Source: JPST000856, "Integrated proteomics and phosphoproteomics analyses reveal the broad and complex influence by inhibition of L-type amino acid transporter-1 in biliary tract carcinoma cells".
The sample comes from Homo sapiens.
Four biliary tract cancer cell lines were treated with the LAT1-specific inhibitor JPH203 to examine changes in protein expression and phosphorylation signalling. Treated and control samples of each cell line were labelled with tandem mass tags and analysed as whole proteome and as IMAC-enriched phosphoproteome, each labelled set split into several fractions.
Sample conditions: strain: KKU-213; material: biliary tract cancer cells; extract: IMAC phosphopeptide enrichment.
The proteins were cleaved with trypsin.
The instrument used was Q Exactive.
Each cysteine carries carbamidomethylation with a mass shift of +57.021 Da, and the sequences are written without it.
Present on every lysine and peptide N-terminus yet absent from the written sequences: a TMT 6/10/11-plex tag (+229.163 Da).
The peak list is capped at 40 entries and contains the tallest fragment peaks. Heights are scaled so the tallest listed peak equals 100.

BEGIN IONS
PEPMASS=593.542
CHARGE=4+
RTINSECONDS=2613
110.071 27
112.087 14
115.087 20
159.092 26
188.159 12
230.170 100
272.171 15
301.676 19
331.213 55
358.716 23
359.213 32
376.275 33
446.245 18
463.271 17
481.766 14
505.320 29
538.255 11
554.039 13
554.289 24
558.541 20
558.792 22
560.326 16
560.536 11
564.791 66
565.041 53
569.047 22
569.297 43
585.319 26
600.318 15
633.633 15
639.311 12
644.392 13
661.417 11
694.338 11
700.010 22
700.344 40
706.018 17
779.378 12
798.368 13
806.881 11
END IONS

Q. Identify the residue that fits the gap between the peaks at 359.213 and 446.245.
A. They sit 87.032 apart, and that matches serine (S) (residue mass 87.032).

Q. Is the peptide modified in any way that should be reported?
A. Yes. Modification list: phosphorylation on S5.

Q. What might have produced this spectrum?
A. ESRPS[Phospho]EEREWDREK (prob. 99%)

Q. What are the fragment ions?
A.
imm R-NH3: 112.087
imm W: 159.092
cleaved tag: 230.170
b3(2+): 301.676
y3(2+): 331.213
b1: 359.213
y1: 376.275
b2: 446.245
y5(2+): 481.766
y2: 505.320
p-H3PO4(4+): 569.047
p-H3PO4(4+) iso1: 569.297
b3-NH3: 585.319
y3-NH3: 644.392
y3: 661.417
b11-H3PO4(2+): 806.881